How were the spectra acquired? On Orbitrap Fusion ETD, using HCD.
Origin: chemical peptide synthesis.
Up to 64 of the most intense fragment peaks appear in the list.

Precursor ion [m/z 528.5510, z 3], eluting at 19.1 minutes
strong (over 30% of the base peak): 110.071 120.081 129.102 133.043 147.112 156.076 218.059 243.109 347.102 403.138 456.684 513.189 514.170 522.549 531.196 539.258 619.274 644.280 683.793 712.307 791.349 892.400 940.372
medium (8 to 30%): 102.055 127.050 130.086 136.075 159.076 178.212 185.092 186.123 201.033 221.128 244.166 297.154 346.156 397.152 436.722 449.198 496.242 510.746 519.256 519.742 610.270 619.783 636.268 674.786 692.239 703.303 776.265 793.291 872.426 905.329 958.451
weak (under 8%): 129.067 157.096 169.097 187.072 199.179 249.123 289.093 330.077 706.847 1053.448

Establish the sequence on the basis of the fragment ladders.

The precursor sits at m/z 528.5510 with charge 3+, so the neutral mass is 1582.631 Da.

y series, read from the C-terminus, beginning at water plus a proton (19.018):
y1 156.076: +137.058 = H
y2 243.109: +87.033 = S
y3 403.138: +160.029 = C(+57.02)
y4 531.196: +128.058 = Q
y5 644.280: +113.084 = L/I
y6 791.349: +147.069 = F
y7 892.400: +101.051 = T
Final y -> MH+: 691.24 = a stretch of undetermined residues

b ladder as read from the N-terminus, with a proton (1.007) as the base:
b2 218.059: +217.052 = possibly C(+57.02) + G (order not shown)
b3 347.102: +129.043 = E
b? 692.239: +345.137 = a stretch of undetermined residues
b? 793.291: +101.052 = T
b? 940.372: +147.081 = F
b? 1053.448: +113.076 = L/I

These singly charged ions give only part of the sequence: [gap 217.052]E[gap 345.137]TFLQC[Carbamidomethyl]SH. L = Leu or Ile.

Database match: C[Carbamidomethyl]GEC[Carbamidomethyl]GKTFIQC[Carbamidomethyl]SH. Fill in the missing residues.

Gap 217.052 -> C[Carbamidomethyl]G (217.052)
Gap 345.137 -> C[Carbamidomethyl]GK (345.147)
The peptide's calculated mass is 1582.633 Da.

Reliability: 0.99
Fragment assignments: [(619.274, "y10^2"), (514.170, "y4-NH3"), (712.307, "y12^2"), (644.280, "y5"), (120.081, "immonium F"), (156.076, "y1"), (522.549, "parent-H2O^3"), (133.043, "a1"), (403.138, "y3"), (110.071, "immonium H"), (531.196, "y4"), (892.400, "y7"), (539.258, "y9^2"), (791.349, "y6"), (347.102, "b3"), (218.059, "b2"), (243.109, "y2"), (683.793, "y11^2"), (513.189, "y4-H2O"), (940.372, "b8"), (703.303, "y12-H2O^2"), (619.783, "y10^2+i"), (674.786, "y11-H2O^2"), (102.055, "immonium E"), (793.291, "b7"), (186.123, "internal GK"), (610.270, "y10-H2O^2"), (221.128, "internal TF-CO"), (346.156, "internal C[Carbamidomethyl]GK"), (692.239, "b6"), (776.265, "b7-NH3"), (510.746, "y8^2"), (397.152, "b7^2"), (159.076, "internal GE-CO"), (1053.448, "b9"), (249.123, "internal TF"), (289.093, "internal QC[Carbamidomethyl]"), (187.072, "internal GE")]